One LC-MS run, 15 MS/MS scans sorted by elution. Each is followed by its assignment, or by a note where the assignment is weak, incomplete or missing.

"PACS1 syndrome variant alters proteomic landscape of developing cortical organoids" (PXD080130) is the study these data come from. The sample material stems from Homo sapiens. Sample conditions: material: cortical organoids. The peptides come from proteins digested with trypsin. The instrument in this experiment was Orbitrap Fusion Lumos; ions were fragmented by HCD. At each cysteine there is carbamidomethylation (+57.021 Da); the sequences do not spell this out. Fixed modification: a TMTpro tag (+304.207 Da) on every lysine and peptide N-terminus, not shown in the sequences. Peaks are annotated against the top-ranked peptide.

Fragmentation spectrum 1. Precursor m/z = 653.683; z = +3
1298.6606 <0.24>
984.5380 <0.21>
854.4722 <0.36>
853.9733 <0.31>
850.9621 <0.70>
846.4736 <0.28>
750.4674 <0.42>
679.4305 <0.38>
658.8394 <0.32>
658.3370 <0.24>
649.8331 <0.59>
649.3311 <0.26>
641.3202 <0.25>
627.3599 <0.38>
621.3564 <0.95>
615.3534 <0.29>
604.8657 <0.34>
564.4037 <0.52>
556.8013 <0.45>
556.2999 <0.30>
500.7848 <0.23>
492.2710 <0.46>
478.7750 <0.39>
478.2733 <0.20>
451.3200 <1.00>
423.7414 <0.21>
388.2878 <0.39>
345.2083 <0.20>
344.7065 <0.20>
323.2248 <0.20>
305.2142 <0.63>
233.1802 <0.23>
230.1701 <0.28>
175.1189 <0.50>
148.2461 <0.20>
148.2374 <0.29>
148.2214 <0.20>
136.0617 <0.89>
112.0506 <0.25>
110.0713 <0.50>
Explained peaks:
* 451.3200 = y1 +K
* 564.4037 = y2 +I
* 679.4305 = y3 +D
* 750.4674 = y4 +A
* 344.7065 = b4-H3PO4++
* 846.4736 = b6-H3PO4
* 423.7414 = b6-H3PO4++
* 492.2710 = b7-H3PO4++
* 556.2999 = b8-H3PO4++
* 649.3311 = b10-H3PO4++
* 110.0713 = H immonium
* 305.2142 = whole tag
Possible sequences:
#1 RS(ph)ASASHQADIK: 45%
#2 RSAS(ph)ASHQADIK: 45%
#3 RSASAS(ph)HQADIK: 5%
Precursor neutral mass: 1958.027 Da

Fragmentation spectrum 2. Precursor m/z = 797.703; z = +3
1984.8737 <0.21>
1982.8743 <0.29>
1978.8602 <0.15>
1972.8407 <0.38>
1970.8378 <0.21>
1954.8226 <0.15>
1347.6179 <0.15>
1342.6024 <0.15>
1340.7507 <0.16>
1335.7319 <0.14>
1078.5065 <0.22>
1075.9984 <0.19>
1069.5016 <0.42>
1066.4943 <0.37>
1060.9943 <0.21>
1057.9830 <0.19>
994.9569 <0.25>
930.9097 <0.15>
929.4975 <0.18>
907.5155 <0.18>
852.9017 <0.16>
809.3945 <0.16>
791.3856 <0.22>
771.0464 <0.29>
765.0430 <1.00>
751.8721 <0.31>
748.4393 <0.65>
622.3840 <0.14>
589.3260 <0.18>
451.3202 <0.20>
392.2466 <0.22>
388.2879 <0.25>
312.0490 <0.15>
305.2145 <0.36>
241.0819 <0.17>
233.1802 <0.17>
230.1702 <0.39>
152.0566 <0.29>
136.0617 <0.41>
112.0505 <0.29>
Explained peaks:
* 451.3202 = y1 +K
* 809.3945 = y11++
* 852.9017 = y12++ +S
* 392.2466 = b1 +S
* 589.3260 = b4-H3PO4
* 765.0430 = prec-H3PO4+++
* 305.2145 = whole tag
Possible sequences:
#1 SGAS(ph)SSEQNNNSYETK: 40%
#2 SGASSSEQNNNSYET(ph)K: 15%
#3 SGASS(ph)SEQNNNSYETK: 15%
#4 SGASSS(ph)EQNNNSYETK: 10%
Precursor neutral mass: 2390.087 Da

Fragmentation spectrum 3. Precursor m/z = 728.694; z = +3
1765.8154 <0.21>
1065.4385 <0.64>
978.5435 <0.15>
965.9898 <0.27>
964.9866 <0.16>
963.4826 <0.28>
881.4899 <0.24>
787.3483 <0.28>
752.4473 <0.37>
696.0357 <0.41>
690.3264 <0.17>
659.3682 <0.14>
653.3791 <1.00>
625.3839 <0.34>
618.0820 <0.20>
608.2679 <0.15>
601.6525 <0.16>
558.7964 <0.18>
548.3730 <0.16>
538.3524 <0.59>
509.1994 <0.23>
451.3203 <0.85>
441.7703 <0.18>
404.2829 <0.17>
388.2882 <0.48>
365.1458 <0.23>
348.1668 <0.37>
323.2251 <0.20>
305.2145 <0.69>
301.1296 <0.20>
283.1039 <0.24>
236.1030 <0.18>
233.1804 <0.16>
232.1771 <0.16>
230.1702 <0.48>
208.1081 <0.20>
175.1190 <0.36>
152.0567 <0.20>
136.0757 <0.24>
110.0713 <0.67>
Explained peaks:
* 451.3203 = y1 +K
* 538.3524 = y2 +S
* 625.3839 = y3 +S
* 441.7703 = y5++ +RT
* 404.2829 = b1 +V
* 659.3682 = b4-H3PO4
* 696.0357 = prec-H3PO4+++
* 305.2145 = whole tag
Possible sequences:
#1 VAS(ph)DTEEADRTSSK: 75%
#2 VASDT(ph)EEADRTSSK: 10%
Precursor neutral mass: 2183.060 Da

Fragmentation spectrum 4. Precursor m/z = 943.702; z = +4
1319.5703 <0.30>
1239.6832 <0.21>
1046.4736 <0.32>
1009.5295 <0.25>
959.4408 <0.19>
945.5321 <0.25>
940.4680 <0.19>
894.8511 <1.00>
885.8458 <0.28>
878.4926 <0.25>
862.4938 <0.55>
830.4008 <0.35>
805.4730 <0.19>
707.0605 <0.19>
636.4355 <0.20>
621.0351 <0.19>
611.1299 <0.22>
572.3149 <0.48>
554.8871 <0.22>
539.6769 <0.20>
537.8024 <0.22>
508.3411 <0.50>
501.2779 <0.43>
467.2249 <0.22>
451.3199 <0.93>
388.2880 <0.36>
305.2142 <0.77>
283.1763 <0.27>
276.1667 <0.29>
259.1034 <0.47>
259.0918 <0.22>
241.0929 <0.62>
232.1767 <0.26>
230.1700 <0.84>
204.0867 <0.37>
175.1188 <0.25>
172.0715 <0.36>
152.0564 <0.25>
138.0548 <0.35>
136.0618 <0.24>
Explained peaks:
* 175.1188 = y1 +R
* 276.1667 = y2 +T
* 501.2779 = y5 +PAG
* 572.3149 = y6 +A
* 830.4008 = y8 +EE
* 959.4408 = y9 +E
* 1046.4736 = y10 +S
* 1319.5703 = y13 +GSE
* 305.2142 = whole tag
Possible sequences:
#1 AKKPEEES(ph)ESSEEGSESEEEAPAGTR: 30%
#2 AKKPEEESES(ph)SEEGSESEEEAPAGTR: 30%
#3 AKKPEEESESS(ph)EEGSESEEEAPAGTR: 25%
Precursor neutral mass: 3770.779 Da

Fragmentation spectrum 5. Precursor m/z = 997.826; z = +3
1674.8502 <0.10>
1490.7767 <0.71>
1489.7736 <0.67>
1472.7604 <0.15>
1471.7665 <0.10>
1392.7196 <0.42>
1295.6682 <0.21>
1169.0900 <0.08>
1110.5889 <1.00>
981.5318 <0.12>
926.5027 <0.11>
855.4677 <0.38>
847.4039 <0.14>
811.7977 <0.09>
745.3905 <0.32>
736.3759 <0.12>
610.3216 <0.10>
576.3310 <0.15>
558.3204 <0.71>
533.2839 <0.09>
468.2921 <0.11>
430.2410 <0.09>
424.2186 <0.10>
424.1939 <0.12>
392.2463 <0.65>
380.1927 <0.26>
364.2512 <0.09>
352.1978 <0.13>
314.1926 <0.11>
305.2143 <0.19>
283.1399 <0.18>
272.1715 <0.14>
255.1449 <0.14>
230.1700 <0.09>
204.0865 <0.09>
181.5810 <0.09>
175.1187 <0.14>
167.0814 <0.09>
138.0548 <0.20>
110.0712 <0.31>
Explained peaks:
* 175.1187 = y1 +R
* 272.1715 = y2 +P
* 430.2410 = y4 +SA
* 855.4677 = y8
* 926.5027 = y9 +A
* 1110.5889 = y11 +PS
* 1295.6682 = y13 +GQ
* 1392.7196 = y14 +P
* 1489.7736 = y15 +P
* 745.3905 = y15++
* 1674.8502 = y17 +GQ
* 392.2463 = b1 +S
* 576.3310 = b3 +PS
* 255.1449 = y2-NH3
* 1471.7665 = y15-H2O
* 1472.7604 = y15-NH3
* 558.3204 = b3-H2O
* 981.5318 = b7-H3PO4
* 610.3216 = b9-H3PO4++
* 364.2512 = a1
* 283.1399 = internal GQP
* 380.1927 = internal GQPP
* 424.1939 = internal QHTG
* 110.0712 = H immonium
* 305.2143 = whole tag
* 1490.7767 = y15 13C
Possible sequences:
#1 SPSPPT(ph)QHTGQPPGQPSAPSQLSAPR: 70%
#2 SPS(ph)PPTQHTGQPPGQPSAPSQLSAPR: 20%
#3 SPSPPTQHT(ph)GQPPGQPSAPSQLSAPR: 10%
Precursor neutral mass: 2990.456 Da

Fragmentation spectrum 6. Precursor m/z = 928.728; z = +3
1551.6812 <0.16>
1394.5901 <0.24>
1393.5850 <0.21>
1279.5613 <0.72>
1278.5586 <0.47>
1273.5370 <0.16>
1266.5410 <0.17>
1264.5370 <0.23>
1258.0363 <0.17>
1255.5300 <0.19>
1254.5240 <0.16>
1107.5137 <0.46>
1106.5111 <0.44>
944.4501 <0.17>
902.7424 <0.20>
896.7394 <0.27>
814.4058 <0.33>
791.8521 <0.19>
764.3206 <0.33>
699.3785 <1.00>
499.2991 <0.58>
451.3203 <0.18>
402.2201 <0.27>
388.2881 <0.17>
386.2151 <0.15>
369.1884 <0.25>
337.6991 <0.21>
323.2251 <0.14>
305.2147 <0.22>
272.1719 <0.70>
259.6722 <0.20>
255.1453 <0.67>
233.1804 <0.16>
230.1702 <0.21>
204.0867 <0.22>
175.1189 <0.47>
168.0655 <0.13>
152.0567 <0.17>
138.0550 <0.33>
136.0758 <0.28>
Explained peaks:
* 175.1189 = y1 +R
* 272.1719 = y2 +P
* 386.2151 = y3 +N
* 499.2991 = y4 +L
* 699.3785 = y6 +AE
* 814.4058 = y7 +D
* 1106.5111 = y9 +YE
* 1278.5586 = y11 +GD
* 1393.5850 = y12 +D
* 259.6722 = b2++ +GR
* 255.1453 = y2-NH3
* 369.1884 = y3-NH3
* 337.6991 = b4-H3PO4++
* 402.2201 = b5-H3PO4++
* 136.0758 = Y immonium
* 305.2147 = whole tag
* 1107.5137 = y9 13C
* 1279.5613 = y11 13C
* 1394.5901 = y12 13C
Possible sequences:
#1 GRSS(ph)ESSCGVDGDYEDAELNPR: 65%
#2 GRS(ph)SESSCGVDGDYEDAELNPR: 30%
Precursor neutral mass: 2783.162 Da

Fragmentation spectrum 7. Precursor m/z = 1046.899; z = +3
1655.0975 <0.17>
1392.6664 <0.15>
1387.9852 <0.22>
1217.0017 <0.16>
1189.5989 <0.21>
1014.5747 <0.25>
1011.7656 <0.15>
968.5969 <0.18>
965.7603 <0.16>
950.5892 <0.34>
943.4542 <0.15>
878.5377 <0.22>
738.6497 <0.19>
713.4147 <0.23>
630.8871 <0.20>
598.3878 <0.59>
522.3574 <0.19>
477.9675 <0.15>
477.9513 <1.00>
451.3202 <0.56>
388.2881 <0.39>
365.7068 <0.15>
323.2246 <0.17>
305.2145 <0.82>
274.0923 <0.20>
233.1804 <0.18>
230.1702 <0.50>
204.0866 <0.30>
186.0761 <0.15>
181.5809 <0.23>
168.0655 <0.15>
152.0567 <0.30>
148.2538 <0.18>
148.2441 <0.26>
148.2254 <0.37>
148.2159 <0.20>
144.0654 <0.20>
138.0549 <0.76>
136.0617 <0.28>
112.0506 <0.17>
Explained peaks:
* 451.3202 = y1 +K
* 598.3878 = y2 +F
* 713.4147 = y3 +D
* 1189.5989 = y9
* 968.5969 = b4
* 950.5892 = b4-H2O
* 305.2145 = whole tag
Possible sequences:
#1 GSKSPAKVS(ph)DGGSSSTDFK: 45%
#2 GSKS(ph)PAKVSDGGSSSTDFK: 25%
#3 GS(ph)KSPAKVSDGGSSSTDFK: 5%
Precursor neutral mass: 3137.675 Da

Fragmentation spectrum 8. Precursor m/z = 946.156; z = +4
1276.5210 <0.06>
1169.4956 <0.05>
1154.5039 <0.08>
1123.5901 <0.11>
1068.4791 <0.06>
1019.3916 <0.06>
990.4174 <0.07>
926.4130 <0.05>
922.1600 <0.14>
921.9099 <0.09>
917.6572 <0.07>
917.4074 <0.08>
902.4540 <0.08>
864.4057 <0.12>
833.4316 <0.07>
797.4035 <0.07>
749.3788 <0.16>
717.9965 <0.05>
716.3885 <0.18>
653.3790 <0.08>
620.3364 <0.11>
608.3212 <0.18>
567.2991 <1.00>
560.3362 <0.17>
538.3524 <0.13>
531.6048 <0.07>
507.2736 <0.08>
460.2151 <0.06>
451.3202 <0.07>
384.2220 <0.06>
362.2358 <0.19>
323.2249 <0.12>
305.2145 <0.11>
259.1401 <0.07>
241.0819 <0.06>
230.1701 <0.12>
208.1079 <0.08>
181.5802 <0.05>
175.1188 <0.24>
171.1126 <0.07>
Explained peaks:
* 175.1188 = y1 +R
* 620.3364 = y6
* 749.3788 = y7 +E
* 864.4057 = y8 +D
* 567.2991 = y10++ +LR
* 531.6048 = y14+++
* 717.9965 = y19+++
* 362.2358 = b1 +G
* 560.3362 = b3 +PT
* 259.1401 = y2-NH3
* 716.3885 = b5-H3PO4
* 460.2151 = internal DRTS
* 305.2145 = whole tag
Possible sequences:
#1 GPTSS(ph)PCEEEGDEGEEDRTSDLRDEASSVTR: 65%
#2 GPTS(ph)SPCEEEGDEGEEDRTSDLRDEASSVTR: 20%
Precursor neutral mass: 3780.595 Da

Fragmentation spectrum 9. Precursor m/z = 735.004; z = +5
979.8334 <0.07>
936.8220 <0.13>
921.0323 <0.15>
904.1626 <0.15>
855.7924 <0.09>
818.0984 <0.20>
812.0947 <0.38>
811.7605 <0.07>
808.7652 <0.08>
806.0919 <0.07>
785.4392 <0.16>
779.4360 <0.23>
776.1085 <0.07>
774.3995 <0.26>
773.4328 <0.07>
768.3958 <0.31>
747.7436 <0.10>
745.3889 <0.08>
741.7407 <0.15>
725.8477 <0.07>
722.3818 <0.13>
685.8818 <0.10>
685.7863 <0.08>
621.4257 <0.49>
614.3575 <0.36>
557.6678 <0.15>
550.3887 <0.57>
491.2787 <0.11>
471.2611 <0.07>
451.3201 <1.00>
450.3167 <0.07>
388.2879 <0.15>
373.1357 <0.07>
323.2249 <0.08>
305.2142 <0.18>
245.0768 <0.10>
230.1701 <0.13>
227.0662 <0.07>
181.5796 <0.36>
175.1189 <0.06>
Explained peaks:
* 451.3201 = y1 +K
* 550.3887 = y2 +V
* 621.4257 = y3 +A
* 491.2787 = b2 +AD
* 557.6678 = b7+++
* 722.3818 = b11+++
* 818.0984 = b14+++ +SSL
* 855.7924 = b15+++ +I
* 936.8220 = b17+++ +QD
* 979.8334 = b18+++ +E
* 921.0323 = b9-H3PO4++
* 227.0662 = internal DE-H2O
* 245.0768 = internal DE
* 373.1357 = internal QDE
* 305.2142 = whole tag
Possible sequences:
#1 ADEGKKETS(ph)PESSLIQDEIAVK: 80%
#2 ADEGKKET(ph)SPESSLIQDEIAVK: 15%
Precursor neutral mass: 3669.984 Da

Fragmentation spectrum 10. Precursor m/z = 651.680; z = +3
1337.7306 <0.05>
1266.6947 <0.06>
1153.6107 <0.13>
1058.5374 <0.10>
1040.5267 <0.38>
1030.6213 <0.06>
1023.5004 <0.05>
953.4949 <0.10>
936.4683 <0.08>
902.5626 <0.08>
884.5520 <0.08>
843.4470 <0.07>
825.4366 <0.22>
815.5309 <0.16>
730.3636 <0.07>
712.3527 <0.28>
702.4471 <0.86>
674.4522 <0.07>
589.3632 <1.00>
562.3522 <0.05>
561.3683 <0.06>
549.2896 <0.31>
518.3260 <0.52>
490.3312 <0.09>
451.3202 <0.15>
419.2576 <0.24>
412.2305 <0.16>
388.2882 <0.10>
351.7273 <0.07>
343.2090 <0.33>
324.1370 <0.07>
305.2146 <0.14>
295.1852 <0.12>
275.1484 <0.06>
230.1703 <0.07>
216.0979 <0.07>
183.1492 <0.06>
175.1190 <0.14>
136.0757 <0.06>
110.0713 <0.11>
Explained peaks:
* 175.1190 = y1 +R
* 343.2090 = y3 +PA
* 324.1370 = y5++ +HS(ph)
* 419.2576 = b1 +N
* 518.3260 = b2 +V
* 589.3632 = b3 +A
* 702.4471 = b4 +L
* 815.5309 = b5 +L
* 902.5626 = b6 +S
* 1030.6213 = b7 +Q
* 412.2305 = y4-H3PO4
* 549.2896 = y5-H3PO4
* 275.1484 = y5-H3PO4++
* 712.3527 = y6-H3PO4
* 825.4366 = y7-H3PO4
* 953.4949 = y8-H3PO4
* 1040.5267 = y9-H3PO4
* 1153.6107 = y10-H3PO4
* 1266.6947 = y11-H3PO4
* 1337.7306 = y12-H3PO4
* 884.5520 = b6-H2O
* 490.3312 = a2
* 561.3683 = a3
* 674.4522 = a4
* 216.0979 = internal SQ
* 110.0713 = H immonium
* 136.0757 = Y immonium
* 305.2146 = whole tag
Possible sequences:
#1 NVALLSQLYHS(ph)PAR: 99%
PTMs: phosphorylation on S11; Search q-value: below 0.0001; Precursor neutral mass: 1952.018 Da

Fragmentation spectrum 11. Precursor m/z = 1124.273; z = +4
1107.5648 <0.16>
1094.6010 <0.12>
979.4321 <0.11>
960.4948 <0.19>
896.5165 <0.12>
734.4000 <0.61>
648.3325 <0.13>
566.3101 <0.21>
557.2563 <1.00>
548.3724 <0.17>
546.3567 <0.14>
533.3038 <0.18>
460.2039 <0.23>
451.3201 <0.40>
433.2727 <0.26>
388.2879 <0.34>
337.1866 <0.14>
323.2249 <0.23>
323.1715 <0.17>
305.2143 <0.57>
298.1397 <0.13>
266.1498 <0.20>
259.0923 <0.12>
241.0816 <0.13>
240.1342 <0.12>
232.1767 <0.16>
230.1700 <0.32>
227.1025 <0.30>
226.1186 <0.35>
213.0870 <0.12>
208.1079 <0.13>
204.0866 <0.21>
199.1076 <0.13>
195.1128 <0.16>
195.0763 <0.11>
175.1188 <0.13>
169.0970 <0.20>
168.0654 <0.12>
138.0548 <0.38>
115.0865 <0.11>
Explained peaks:
* 175.1188 = y1 +R
* 533.3038 = y5
* 648.3325 = y6 +D
* 979.4321 = y9 +SED
* 566.3101 = b3 +SSS
* 734.4000 = b5 +PA
* 960.4948 = b7 +PE
* 1107.5648 = b8 +F
* 305.2143 = whole tag
Possible sequences:
#1 SSSPAPEFLASS(ph)PPDNKSPDEATAADQESEDDLSASR: 25%
#2 SSSPAPEFLASSPPDNKS(ph)PDEATAADQESEDDLSASR: 20%
#3 SSSPAPEFLAS(ph)SPPDNKSPDEATAADQESEDDLSASR: 5%
Precursor neutral mass: 4493.063 Da

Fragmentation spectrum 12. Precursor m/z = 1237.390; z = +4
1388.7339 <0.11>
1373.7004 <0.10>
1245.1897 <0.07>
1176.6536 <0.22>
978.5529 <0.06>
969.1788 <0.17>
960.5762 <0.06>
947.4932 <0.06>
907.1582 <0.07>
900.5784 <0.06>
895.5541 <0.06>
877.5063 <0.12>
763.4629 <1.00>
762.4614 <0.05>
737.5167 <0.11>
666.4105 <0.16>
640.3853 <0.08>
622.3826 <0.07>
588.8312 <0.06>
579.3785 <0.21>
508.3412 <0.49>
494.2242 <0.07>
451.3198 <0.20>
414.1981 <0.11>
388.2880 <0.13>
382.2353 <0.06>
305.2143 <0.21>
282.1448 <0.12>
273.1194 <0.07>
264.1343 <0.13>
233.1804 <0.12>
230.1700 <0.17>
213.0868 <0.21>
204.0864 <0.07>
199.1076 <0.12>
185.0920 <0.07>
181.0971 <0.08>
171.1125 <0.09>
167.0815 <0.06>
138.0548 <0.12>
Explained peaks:
* 451.3198 = y1 +K
* 508.3412 = y2 +G
* 579.3785 = y3 +A
* 666.4105 = y4 +S
* 763.4629 = y5 +P
* 382.2353 = y5++
* 877.5063 = y6 +N
* 978.5529 = y7 +T
* 1176.6536 = y9 +PT
* 588.8312 = y9++
* 1388.7339 = y11 +PD
* 737.5167 = b1 +K
* 900.5784 = b2 +Y
* 622.3826 = b5++ +TLE
* 895.5541 = b7++ +NK
* 640.3853 = b8+++ +E
* 1245.1897 = b14-H3PO4++
* 167.0815 = internal PS-H2O
* 171.1125 = internal AV
* 181.0971 = internal PT-H2O
* 185.0920 = internal PS
* 199.1076 = internal PT
* 213.0868 = internal PD
* 273.1194 = internal SGQ
* 414.1981 = internal PTTN
* 305.2143 = whole tag
Possible sequences:
#1 KYTLENKEEGS(ph)LSDTEADAVSGQLPDPTTNPSAGK: 45%
#2 KYTLENKEEGSLS(ph)DTEADAVSGQLPDPTTNPSAGK: 30%
#3 KYTLENKEEGSLSDTEADAVS(ph)GQLPDPTTNPSAGK: 5%
Precursor neutral mass: 4945.531 Da

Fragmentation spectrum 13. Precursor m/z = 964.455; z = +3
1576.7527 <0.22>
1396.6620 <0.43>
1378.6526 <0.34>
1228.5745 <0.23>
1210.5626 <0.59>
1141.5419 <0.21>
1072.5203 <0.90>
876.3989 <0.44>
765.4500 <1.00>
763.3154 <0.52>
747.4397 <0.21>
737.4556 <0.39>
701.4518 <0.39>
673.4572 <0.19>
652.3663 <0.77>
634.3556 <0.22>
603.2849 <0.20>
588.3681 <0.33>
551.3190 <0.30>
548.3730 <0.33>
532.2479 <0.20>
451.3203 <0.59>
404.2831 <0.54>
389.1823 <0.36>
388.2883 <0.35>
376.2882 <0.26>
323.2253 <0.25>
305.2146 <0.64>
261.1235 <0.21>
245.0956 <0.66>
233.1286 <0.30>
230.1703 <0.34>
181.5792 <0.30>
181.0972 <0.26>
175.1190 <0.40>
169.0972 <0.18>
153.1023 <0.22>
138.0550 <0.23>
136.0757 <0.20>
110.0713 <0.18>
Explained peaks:
* 175.1190 = y1 +R
* 532.2479 = y5
* 603.2849 = y6 +A
* 763.3154 = y7 +C
* 876.3989 = y8 +I
* 1072.5203 = y10 +PV
* 404.2831 = b1 +V
* 551.3190 = b2 +M(ox)
* 652.3663 = b3 +T
* 765.4500 = b4 +I
* 1141.5419 = y11-H3PO4
* 1228.5745 = y12-H3PO4
* 1396.6620 = y14-H3PO4
* 588.3681 = b3-CH4SO
* 634.3556 = b3-H2O
* 701.4518 = b4-CH4SO
* 747.4397 = b4-H2O
* 376.2882 = a1
* 737.4556 = a4
* 169.0972 = internal PA
* 233.1286 = internal PY-CO
* 245.0956 = internal PM(ox)
* 261.1235 = internal PY
* 389.1823 = internal PYQ
* 136.0757 = Y immonium
* 305.2146 = whole tag
Possible sequences:
#1 VM(ox)TIPYQPM(ox)PASS(ph)PVICAGGQDR: 95%
PTMs: oxidation on M2, oxidation on M9 and phosphorylation on S13; Precursor neutral mass: 2890.343 Da

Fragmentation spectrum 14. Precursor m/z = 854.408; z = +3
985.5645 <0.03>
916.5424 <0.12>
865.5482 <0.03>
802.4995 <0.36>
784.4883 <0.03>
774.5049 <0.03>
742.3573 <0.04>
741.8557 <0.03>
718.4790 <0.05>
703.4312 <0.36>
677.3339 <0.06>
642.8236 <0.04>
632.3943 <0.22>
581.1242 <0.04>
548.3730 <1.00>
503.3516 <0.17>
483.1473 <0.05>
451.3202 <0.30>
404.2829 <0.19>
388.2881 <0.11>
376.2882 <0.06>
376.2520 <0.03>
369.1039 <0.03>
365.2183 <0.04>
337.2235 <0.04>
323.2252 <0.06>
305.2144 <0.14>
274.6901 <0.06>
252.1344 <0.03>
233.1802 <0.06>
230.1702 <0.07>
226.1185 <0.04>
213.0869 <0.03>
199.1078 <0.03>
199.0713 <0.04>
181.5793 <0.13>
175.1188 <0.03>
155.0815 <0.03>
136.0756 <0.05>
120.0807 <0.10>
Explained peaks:
* 451.3202 = y1 +K
* 548.3730 = y2 +P
* 274.6901 = y2++
* 718.4790 = y4 +GI
* 865.5482 = y5 +F
* 404.2829 = b1 +V
* 503.3516 = b2 +V
* 632.3943 = b3 +E
* 703.4312 = b4 +A
* 802.4995 = b5 +V
* 916.5424 = b6 +N
* 784.4883 = b5-H2O
* 985.5645 = b7-H3PO4
* 376.2882 = a1
* 774.5049 = a5
* 120.0807 = F immonium
* 305.2144 = whole tag
Possible sequences:
#1 VVEAVNS(ph)DSDS(ph)EFGIPK: 35%
#2 VVEAVNS(ph)DS(ph)DSEFGIPK: 35%
#3 VVEAVNSDS(ph)DS(ph)EFGIPK: 25%
Precursor neutral mass: 2560.202 Da

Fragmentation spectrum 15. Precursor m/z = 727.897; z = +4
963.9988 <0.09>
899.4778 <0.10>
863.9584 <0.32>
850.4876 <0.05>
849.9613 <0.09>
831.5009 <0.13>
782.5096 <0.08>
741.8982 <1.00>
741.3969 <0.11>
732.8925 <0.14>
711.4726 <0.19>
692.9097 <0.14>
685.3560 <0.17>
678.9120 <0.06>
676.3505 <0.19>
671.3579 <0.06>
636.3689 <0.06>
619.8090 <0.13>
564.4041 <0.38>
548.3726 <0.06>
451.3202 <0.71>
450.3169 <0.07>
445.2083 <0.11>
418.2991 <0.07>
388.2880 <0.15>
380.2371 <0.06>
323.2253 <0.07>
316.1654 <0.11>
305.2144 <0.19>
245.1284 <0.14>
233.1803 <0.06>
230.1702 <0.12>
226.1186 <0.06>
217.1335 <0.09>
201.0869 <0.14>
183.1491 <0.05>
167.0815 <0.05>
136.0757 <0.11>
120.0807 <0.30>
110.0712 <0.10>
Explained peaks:
* 451.3202 = y1 +K
* 564.4041 = y2 +L
* 711.4726 = y3 +F
* 782.5096 = y4 +A
* 685.3560 = b9++
* 741.8982 = b10++ +L
* 863.9584 = b12++ +PF
* 899.4778 = b13++ +A
* 963.9988 = b14++ +E
* 831.5009 = b5-H3PO4
* 619.8090 = b8-H2O++
* 636.3689 = b9-H3PO4++
* 676.3505 = b9-H2O++
* 692.9097 = b10-H3PO4++
* 732.8925 = b10-H2O++
* 850.4876 = b13-H3PO4++
* 201.0869 = internal AE
* 217.1335 = internal PF-CO
* 245.1284 = internal PF
* 316.1654 = internal PFA
* 445.2083 = internal PFAE
* 120.0807 = F immonium
* 305.2144 = whole tag
Possible sequences:
#1 SLSRT(ph)PETLLPFAEAEAFLK: 55%
#2 S(ph)LSRTPETLLPFAEAEAFLK: 20%
#3 SLS(ph)RTPETLLPFAEAEAFLK: 15%
#4 SLSRTPET(ph)LLPFAEAEAFLK: 5%
Precursor neutral mass: 2907.559 Da